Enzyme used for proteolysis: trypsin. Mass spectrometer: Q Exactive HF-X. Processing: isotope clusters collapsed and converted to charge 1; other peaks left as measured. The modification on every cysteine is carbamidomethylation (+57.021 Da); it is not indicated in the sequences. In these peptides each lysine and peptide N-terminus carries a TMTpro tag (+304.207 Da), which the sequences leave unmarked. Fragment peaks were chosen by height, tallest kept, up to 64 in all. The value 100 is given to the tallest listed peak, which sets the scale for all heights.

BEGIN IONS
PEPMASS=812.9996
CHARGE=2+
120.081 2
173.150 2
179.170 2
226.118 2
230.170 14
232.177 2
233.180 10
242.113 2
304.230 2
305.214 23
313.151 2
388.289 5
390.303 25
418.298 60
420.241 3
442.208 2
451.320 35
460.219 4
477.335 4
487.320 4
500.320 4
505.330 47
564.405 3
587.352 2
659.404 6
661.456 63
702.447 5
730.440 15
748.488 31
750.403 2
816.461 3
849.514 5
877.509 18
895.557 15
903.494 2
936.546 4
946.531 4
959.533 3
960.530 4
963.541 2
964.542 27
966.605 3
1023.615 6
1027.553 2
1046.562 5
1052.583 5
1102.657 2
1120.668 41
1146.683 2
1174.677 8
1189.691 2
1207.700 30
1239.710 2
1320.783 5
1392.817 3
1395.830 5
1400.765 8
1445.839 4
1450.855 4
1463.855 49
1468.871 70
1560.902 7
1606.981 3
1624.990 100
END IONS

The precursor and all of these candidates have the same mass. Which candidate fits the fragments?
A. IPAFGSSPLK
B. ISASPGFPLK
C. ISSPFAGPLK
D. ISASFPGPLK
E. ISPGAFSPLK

Best fit: E

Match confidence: firm, 99%
Assignments: 1624.990 -> p, 661.456 -> y3, 418.298 -> b1, 505.330 -> b2, 1120.668 -> y8, 451.320 -> y1, 748.488 -> y4, 1207.700 -> y9, 964.542 -> b7, 390.303 -> a1, 305.214 -> tag ion, 877.509 -> b6, 895.557 -> y5, 730.440 -> b5, 1174.677 -> b9, 1023.615 -> y7, 659.404 -> b4, 702.447 -> a5, 849.514 -> a6, 936.546 -> a7, 460.219 -> internal-PGAFS, 946.531 -> b7-H2O, 477.335 -> a2, 487.320 -> b2-H2O, 564.405 -> y2, 1189.691 -> y9-H2O, 120.081 -> imm F, 1146.683 -> a9, 226.118 -> internal-PGA, 313.151 -> internal-SPGA, 1102.657 -> y8-H2O, 242.113 -> internal-SPG